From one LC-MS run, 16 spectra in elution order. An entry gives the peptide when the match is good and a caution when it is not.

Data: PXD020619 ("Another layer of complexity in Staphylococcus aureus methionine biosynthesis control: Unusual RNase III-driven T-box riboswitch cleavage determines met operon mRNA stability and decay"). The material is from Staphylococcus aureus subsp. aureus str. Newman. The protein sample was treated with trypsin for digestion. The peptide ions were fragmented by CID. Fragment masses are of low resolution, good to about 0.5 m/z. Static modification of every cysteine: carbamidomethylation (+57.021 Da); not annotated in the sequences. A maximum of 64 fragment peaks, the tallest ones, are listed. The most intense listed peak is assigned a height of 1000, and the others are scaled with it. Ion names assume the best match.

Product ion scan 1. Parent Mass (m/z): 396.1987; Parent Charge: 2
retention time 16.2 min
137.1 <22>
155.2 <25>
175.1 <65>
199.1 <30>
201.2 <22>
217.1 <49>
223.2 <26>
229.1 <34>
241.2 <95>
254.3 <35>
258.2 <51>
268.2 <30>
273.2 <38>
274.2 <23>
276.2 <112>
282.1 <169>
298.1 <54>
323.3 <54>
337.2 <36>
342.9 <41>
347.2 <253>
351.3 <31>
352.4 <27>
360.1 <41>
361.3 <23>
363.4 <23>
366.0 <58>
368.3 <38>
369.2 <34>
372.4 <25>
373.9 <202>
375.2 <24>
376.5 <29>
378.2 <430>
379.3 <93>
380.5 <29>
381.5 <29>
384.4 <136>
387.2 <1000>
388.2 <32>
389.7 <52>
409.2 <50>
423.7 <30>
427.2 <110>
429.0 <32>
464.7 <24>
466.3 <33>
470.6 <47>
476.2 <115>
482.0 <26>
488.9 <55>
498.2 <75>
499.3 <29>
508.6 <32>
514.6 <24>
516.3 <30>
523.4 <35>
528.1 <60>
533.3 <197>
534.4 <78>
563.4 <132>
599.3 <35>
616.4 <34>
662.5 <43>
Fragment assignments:
175.1  y1
276.2  y2
347.2  y3
476.2  y4
563.4  y5
282.1  y5++
229.1  b2
516.3  b5
258.2  y2-H2O
298.1  b3-H2O
427.2  b4-H2O
498.2  b5-H2O
599.3  b6-H2O
387.2  parent-H2O++
499.3  b5-H2O iso1
First choice: EVSEATR [fairly confident]
Share of listed intensity explained: 46%; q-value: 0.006

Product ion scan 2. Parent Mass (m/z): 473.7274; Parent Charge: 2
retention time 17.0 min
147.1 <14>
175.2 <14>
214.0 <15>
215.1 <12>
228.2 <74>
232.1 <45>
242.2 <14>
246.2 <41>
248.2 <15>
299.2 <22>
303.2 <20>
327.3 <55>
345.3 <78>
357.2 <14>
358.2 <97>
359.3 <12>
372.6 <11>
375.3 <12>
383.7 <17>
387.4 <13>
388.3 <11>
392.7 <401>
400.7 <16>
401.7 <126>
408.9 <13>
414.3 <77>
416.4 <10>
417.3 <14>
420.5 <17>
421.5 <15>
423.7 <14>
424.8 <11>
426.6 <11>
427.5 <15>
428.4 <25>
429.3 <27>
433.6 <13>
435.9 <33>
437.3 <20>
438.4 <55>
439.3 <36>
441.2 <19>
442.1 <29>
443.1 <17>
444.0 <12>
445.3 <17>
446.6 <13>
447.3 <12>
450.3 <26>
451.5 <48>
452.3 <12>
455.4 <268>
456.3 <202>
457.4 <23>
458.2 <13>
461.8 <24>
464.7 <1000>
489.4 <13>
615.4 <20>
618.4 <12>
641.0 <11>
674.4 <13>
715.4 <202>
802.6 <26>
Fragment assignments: no ion series assigned
First choice: no peptide assigned

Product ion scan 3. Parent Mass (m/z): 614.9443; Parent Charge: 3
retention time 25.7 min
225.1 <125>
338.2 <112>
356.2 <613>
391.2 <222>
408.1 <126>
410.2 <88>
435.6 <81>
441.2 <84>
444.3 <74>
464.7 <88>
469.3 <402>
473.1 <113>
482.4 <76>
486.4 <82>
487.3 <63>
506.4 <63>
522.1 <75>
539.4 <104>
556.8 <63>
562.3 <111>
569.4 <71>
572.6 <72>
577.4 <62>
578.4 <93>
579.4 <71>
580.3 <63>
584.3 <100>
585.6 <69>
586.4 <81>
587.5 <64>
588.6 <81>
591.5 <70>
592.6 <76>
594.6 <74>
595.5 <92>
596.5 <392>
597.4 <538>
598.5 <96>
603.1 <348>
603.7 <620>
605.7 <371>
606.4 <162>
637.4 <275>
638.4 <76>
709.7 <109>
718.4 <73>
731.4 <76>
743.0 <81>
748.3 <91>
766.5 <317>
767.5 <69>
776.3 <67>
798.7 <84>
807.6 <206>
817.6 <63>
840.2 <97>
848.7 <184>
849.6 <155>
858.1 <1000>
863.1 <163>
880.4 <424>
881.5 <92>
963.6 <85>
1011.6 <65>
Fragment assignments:
637.4  y5
766.5  y6
880.4  y7
1011.6  y8
556.8  y9++
743.0  y12++
807.6  y13++
858.1  y14++
731.4  b6
963.6  b8
482.4  b8++
539.4  b9++
603.7  b10++
718.4  b12++
391.2  y3-NH3
748.3  y6-H2O
469.3  b4-H2O
638.4  y5 iso1
767.5  y6 iso1
881.5  y7 iso1
First choice: KTEKEDTMNENDNFK [confident]
Share of listed intensity explained: 43%; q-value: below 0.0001

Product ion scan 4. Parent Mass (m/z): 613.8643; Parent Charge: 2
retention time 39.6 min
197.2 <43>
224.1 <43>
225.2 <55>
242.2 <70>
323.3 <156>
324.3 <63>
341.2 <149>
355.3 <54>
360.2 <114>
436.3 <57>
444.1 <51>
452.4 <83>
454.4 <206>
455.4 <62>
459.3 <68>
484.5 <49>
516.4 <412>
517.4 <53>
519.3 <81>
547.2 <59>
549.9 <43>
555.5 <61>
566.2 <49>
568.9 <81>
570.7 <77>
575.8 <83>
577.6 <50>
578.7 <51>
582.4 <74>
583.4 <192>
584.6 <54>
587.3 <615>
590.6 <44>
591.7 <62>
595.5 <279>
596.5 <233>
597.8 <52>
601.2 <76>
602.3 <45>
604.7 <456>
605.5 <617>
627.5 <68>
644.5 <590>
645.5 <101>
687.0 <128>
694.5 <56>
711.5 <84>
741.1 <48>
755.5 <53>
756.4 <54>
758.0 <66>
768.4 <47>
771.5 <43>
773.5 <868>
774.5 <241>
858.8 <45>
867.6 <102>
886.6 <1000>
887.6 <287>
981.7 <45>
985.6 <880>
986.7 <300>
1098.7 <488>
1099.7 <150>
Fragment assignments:
360.2  y3
459.3  y4
516.4  y5
644.5  y6
773.5  y7
886.6  y8
985.6  y9
1098.7  y10
549.9  y10++
242.2  b2
341.2  b3
454.4  b4
583.4  b5
711.5  b6
867.6  b8
981.7  b9
627.5  y6-NH3
755.5  y7-H2O
756.4  y7-NH3
225.2  b2-NH3
323.3  b3-H2O
436.3  b4-H2O
694.5  b6-NH3
555.5  a5
604.7  parent-H2O++
455.4  b4 iso1
517.4  y5 iso1
645.5  y6 iso1
774.5  y7 iso1
887.6  y8 iso1
986.7  y9 iso1
1099.7  y10 iso1
First choice: KLVIEQGVNAR [confident]
Share of listed intensity explained: 69%; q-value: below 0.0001

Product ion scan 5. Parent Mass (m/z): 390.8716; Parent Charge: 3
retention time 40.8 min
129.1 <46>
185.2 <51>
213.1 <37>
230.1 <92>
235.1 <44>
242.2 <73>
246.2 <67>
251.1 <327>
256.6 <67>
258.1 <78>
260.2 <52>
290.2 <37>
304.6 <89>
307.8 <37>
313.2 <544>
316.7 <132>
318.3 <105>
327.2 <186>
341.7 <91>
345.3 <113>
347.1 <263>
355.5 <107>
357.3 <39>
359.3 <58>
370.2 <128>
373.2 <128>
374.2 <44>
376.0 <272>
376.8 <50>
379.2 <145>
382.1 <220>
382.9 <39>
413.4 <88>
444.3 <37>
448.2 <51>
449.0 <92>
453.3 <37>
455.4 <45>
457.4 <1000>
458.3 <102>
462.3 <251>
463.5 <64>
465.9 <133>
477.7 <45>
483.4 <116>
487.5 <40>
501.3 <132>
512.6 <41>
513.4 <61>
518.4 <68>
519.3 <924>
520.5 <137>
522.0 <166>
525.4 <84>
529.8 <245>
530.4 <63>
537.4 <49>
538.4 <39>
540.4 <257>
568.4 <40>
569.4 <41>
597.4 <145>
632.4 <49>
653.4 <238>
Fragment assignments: no ion series assigned
First choice: unassigned

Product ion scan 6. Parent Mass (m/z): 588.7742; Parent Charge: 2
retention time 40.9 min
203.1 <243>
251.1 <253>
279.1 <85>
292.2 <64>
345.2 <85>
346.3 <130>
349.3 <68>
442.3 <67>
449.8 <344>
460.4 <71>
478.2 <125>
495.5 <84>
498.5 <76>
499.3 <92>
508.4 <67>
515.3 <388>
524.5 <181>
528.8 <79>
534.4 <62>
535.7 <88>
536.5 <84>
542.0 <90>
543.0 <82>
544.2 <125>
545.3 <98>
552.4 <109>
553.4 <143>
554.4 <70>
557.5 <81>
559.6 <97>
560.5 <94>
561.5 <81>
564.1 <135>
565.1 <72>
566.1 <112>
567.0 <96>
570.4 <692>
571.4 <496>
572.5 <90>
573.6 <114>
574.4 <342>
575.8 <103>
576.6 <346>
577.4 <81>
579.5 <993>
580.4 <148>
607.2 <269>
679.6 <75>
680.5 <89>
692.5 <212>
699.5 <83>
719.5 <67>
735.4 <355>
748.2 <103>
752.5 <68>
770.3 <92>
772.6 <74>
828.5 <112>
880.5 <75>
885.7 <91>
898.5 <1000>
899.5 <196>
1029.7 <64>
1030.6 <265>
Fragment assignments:
349.3  y3
478.2  y4
607.2  y5
735.4  y6
898.5  y7
449.8  y7++
515.3  y8++
279.1  b2
442.3  b3
570.4  b4
699.5  b5
828.5  b6
1030.6  b8
460.4  y4-H2O
880.5  y7-H2O
552.4  b4-H2O
553.4  b4-NH3
579.5  parent-H2O++
554.4  b4-NH3 iso1
First choice: FMYKEEAMK [confident]
Share of listed intensity explained: 49%; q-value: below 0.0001

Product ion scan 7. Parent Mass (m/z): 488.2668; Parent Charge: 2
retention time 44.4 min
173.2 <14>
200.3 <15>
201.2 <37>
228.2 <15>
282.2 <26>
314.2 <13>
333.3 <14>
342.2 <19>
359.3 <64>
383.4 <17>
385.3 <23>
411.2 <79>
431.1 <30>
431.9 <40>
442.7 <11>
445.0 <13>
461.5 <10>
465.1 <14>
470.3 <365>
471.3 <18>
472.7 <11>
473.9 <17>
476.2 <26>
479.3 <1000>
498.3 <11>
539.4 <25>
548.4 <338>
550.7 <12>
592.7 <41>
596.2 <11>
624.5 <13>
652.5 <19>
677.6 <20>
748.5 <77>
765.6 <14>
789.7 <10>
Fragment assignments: no ion series assigned
First choice: unknown

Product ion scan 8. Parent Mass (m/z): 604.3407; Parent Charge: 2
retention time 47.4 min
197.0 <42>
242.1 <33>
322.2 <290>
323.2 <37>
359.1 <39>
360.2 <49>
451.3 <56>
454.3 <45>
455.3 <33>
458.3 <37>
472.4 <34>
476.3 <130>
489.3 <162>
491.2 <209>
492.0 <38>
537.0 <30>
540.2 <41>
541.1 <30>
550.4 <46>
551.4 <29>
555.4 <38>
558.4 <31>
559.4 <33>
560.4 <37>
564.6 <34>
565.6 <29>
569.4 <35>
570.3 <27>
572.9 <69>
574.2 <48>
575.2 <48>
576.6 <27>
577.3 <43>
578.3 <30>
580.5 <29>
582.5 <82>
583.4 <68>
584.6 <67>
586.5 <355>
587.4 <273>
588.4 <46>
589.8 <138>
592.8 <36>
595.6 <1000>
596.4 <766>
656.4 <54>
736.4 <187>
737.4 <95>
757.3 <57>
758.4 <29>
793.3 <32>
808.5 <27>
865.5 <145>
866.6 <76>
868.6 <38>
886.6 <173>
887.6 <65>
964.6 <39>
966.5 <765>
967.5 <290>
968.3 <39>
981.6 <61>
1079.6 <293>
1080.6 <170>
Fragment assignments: no ion series assigned
First choice: no reliable match

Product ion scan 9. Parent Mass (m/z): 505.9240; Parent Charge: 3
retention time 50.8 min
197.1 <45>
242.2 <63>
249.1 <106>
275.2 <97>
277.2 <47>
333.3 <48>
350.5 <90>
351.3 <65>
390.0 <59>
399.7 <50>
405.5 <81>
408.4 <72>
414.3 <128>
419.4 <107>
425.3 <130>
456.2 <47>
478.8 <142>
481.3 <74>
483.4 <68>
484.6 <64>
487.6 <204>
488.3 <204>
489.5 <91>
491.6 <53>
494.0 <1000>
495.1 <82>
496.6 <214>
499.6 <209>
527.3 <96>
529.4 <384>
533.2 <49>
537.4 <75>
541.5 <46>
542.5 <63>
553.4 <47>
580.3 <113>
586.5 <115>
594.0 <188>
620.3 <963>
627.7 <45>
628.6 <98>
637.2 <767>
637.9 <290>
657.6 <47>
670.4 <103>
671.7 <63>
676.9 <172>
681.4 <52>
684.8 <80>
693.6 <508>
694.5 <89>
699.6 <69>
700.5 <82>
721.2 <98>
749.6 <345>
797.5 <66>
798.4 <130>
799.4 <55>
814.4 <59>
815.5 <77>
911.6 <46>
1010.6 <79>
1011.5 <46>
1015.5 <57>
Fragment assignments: no ion series assigned
First choice: unassigned

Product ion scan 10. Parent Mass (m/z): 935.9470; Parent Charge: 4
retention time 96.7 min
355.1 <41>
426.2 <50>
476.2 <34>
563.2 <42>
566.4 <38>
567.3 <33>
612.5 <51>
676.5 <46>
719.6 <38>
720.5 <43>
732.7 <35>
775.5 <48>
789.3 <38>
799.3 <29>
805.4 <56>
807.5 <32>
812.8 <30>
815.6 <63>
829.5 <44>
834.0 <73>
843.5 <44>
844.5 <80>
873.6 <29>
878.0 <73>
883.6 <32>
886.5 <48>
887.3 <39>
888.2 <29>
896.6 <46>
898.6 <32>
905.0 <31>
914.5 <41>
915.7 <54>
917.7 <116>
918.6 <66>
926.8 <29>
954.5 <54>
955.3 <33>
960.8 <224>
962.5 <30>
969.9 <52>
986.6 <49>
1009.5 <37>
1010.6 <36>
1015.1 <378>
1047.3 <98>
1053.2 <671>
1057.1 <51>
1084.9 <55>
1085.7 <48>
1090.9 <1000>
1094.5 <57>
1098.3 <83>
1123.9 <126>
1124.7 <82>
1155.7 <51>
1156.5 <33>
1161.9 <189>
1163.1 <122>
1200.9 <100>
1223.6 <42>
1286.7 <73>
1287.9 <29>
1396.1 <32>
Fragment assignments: no ion series assigned
First choice: unidentified

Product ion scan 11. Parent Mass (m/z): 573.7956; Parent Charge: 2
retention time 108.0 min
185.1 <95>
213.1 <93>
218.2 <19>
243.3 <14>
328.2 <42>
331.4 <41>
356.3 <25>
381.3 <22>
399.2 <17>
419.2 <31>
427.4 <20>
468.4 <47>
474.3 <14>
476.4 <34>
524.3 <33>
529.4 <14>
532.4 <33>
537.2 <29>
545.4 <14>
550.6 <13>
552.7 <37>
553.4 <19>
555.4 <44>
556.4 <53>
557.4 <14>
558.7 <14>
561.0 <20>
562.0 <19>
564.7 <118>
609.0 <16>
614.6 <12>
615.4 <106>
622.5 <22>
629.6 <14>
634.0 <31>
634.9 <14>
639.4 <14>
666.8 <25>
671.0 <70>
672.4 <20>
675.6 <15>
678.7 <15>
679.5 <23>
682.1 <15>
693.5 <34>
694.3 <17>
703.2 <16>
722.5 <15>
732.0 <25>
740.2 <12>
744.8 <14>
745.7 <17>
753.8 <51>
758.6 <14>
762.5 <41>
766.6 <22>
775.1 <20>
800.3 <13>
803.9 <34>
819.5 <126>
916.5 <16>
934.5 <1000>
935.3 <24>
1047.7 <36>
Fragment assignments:
381.3  y3
468.4  y4
615.4  y5
762.5  y6
819.5  y7
934.5  y8
524.3  y9++
213.1  b2
328.2  b3
532.4  b5
679.5  b6
185.1  a2
564.7  parent-H2O++
First choice: VIDGFFSSFK [confident]
Share of listed intensity explained: 60%; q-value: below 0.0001

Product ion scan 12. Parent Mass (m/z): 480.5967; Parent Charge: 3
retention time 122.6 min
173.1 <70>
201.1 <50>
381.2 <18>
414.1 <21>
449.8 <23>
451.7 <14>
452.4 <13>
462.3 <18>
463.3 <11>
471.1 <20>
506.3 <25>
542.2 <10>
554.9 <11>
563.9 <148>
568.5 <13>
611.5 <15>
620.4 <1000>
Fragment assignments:
449.8  y8++
506.3  y9++
563.9  y10++
620.4  y11++
201.1  b2
173.1  a2
First choice: SLLDIASHDLKDI [fairly confident]
Share of listed intensity explained: 89%; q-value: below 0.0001

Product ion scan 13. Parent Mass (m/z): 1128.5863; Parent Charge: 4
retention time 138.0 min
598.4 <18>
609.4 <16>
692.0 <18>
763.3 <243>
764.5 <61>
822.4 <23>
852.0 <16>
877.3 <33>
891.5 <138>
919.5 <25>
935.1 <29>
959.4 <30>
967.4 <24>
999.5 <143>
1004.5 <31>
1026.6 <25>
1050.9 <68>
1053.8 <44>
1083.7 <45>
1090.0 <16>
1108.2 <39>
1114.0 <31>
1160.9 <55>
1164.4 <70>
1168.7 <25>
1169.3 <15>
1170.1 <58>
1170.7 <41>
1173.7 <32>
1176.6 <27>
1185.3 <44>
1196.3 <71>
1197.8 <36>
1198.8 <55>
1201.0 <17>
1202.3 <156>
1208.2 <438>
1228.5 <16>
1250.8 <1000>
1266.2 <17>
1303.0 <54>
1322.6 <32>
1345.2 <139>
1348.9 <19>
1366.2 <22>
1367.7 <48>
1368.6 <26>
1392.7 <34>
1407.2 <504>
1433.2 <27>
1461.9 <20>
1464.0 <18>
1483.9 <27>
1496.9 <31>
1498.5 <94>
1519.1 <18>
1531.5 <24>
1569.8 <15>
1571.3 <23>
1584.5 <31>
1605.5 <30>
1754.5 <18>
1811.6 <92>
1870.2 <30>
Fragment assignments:
609.4  y5
763.3  y7
891.5  y8
1004.5  y9
1026.6  b9
1173.7  b10
1496.9  b13
935.1  b16++
1185.3  b20++
1498.5  b26++
999.5  b26+++
1584.5  b28++
1250.8  b33+++
1407.2  b38+++
1345.2  b36+++ or y12
764.5  y7 iso1
First choice: ISVPIHYDTFPLIEQDPQQFKDAVNVGDVQILKPGESVQF [fairly confident]
Share of listed intensity explained: 55%; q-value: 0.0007

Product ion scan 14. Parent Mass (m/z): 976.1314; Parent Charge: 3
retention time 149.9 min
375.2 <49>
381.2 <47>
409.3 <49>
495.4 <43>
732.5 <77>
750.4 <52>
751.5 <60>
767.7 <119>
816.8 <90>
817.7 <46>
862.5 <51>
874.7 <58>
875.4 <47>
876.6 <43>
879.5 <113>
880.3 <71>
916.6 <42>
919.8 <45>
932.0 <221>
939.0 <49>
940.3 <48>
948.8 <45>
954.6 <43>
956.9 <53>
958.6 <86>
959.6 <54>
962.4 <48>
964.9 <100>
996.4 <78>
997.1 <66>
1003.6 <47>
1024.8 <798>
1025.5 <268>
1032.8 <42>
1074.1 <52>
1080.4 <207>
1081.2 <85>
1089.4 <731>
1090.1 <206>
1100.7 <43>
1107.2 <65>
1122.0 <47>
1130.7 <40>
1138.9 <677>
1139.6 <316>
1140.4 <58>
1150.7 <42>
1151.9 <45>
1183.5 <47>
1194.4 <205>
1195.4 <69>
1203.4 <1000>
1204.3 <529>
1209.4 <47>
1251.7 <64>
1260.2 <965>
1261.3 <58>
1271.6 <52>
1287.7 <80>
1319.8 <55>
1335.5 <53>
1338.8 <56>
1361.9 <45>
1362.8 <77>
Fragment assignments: no ion series assigned
First choice: unknown

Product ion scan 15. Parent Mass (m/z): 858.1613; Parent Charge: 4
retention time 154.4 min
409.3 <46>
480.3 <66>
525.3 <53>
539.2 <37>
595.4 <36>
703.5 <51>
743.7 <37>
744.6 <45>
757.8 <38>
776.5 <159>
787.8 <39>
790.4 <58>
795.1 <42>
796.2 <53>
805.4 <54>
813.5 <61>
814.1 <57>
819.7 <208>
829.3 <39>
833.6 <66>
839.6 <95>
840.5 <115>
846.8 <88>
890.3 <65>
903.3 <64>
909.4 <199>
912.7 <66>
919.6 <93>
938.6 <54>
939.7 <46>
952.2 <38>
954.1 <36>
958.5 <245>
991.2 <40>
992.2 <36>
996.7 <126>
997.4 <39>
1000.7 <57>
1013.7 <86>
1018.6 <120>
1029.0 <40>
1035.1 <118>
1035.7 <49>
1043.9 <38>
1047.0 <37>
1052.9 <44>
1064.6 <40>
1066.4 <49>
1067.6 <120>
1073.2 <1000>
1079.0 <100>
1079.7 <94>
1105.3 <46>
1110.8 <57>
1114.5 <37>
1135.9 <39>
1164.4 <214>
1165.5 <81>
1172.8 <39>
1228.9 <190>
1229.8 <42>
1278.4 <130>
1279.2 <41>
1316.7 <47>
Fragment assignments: no ion series assigned
First choice: no peptide assigned

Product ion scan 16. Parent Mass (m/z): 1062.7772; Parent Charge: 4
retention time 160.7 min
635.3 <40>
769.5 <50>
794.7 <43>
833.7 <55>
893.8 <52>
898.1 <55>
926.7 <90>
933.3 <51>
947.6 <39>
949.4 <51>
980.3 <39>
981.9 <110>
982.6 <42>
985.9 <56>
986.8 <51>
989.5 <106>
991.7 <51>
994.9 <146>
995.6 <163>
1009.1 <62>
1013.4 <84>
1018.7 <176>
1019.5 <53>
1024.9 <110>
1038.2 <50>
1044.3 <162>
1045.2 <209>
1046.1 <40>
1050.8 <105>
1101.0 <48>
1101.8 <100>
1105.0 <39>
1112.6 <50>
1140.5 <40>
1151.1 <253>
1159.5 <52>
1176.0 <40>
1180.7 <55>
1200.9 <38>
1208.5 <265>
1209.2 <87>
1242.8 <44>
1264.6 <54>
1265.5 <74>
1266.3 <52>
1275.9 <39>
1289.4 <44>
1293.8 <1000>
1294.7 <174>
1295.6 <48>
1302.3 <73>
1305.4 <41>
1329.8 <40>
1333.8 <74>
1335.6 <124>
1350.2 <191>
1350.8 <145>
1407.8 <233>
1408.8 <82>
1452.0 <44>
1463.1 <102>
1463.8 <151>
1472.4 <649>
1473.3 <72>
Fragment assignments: no ion series assigned
First choice: unknown